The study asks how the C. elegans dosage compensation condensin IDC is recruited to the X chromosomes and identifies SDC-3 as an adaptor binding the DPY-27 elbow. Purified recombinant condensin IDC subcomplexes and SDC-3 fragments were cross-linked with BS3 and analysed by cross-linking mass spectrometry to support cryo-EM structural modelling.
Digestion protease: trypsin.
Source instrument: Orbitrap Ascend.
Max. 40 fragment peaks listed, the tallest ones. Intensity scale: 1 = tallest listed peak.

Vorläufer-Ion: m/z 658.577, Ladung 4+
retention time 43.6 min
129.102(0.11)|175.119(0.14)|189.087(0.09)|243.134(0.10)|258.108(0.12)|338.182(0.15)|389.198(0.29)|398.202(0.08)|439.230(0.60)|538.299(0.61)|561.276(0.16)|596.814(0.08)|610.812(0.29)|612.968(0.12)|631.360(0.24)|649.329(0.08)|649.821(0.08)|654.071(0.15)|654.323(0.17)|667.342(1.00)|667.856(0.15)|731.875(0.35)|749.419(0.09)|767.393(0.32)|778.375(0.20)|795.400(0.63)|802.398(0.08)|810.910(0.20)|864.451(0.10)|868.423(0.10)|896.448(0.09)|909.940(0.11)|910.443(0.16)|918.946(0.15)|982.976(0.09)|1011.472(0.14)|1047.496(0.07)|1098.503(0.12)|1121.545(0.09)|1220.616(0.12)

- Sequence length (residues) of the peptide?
  Residues: 22.

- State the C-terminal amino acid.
  Arginine, i.e. R.

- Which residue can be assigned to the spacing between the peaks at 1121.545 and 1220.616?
  The difference is 99.071, which corresponds to valine (V), residue mass 99.068.

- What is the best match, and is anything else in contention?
  - SKKYELDQEVIEASN(deam)TQEVTYR (98%)

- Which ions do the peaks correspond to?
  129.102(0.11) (?)|175.119(0.14) (y1)|189.087(0.09) (?)|243.134(0.10) (int(EL))|258.108(0.12) (int(QE))|338.182(0.15) (y2)|389.198(0.29) (y6-H2O^2)|398.202(0.08) (y6^2)|439.230(0.60) (y3)|538.299(0.61) (y4)|561.276(0.16) (b9^2)|596.814(0.08) (?)|610.812(0.29) (b10^2)|612.968(0.12) (b16^3)|631.360(0.24) (?)|649.329(0.08) (y5-H2O)|649.821(0.08) (?)|654.071(0.15) (p-H2O^4)|654.323(0.17) (p-NH3^4)|667.342(1.00) (y5)|667.856(0.15) (?)|731.875(0.35) (b12^2)|749.419(0.09) (b6)|767.393(0.32) (b13^2)|778.375(0.20) (y6-NH3)|795.400(0.63) (y6)|802.398(0.08) (b14-NH3^2)|810.910(0.20) (b14^2)|864.451(0.10) (b7)|868.423(0.10) (b15^2)|896.448(0.09) (y7)|909.940(0.11) (b16-H2O^2)|910.443(0.16) (b16-H2O^2 iso1)|918.946(0.15) (b16^2)|982.976(0.09) (b17^2)|1011.472(0.14) (y8)|1047.496(0.07) (b18^2)|1098.503(0.12) (y9)|1121.545(0.09) (b9)|1220.616(0.12) (b10)